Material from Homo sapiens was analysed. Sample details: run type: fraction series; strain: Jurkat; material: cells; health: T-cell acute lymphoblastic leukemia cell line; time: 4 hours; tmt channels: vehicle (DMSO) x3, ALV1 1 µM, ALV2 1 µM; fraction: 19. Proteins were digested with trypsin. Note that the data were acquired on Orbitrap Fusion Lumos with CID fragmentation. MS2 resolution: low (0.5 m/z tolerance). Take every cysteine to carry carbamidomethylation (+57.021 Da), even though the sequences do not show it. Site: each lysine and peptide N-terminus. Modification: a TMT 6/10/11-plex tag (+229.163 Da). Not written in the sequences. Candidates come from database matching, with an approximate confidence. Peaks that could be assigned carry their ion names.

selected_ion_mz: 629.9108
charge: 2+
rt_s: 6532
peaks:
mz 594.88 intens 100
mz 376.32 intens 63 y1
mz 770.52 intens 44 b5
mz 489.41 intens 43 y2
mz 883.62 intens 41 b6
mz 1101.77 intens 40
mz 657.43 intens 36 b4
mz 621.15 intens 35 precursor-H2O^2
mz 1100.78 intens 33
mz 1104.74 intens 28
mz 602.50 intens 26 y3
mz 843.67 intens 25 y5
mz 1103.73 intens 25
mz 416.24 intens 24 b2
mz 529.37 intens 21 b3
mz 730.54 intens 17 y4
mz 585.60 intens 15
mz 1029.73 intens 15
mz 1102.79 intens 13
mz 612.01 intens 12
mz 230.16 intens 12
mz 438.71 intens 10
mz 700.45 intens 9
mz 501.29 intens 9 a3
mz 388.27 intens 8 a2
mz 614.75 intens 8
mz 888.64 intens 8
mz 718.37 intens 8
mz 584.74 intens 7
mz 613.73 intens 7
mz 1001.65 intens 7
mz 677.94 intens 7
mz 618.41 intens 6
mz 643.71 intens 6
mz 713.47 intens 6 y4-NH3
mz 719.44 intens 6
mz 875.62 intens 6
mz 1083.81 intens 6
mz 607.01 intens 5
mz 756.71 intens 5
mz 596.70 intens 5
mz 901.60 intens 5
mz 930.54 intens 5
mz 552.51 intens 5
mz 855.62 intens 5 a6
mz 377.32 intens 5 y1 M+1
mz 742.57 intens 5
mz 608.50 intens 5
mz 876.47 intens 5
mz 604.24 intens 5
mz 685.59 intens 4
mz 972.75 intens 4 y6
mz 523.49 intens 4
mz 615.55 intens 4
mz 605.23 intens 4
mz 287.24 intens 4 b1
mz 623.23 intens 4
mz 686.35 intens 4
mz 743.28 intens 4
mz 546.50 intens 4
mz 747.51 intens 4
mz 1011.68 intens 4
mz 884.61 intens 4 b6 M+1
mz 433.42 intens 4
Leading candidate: GELQLIK
Chance of being right: 99%
Mods: only the fixed ones | Chemical formula: C52[13C]8H105N11[15N]2O15 | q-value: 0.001 | Source protein: DNA polymerase epsilon catalytic subunit A (POLE, Q07864) | Protein positions: 977-983 | Organism: Homo sapiens | Precursor neutral mass: 1257.807 Da | Residues the ladder does not order: none